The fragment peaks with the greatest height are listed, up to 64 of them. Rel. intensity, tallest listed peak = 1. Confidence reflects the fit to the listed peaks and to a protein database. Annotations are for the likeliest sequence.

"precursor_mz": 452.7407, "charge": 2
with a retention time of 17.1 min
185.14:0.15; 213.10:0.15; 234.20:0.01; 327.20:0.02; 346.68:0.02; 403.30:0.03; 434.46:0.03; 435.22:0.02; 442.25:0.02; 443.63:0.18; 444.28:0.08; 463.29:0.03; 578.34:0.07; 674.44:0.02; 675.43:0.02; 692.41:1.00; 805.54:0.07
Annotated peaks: y6 = 692.41, p-H2O++ = 443.63, a2 = 185.14, b2 = 213.10, y5 = 578.34, y7 = 805.54, y4 = 463.29, y7++ = 403.30, b3 = 327.20, y6-NH3 = 675.43, b4 = 442.25, y6-H2O = 674.44, y2 = 234.20
Proposed sequence: VLNDTQSK (0.99)
Theoretical neutral mass: 903.4662 Da; Backbone bonds with an ion: 5 of 7; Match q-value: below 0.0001; Protein: Pyruvate dehydrogenase E1 component subunit alpha (pdhA, P60089); Protein positions: 14-21; Species: Staphylococcus aureus; Stretches of unproven order: T5-Q6, S7-K8

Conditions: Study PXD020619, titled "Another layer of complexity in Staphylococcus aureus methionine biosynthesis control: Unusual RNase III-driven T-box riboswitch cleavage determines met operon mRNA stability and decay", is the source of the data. Taxon: Staphylococcus aureus subsp. aureus str. Newman. Protease for the digest: trypsin. Note that fragmentation was by CID. MS2 resolution: low (0.5 m/z tolerance).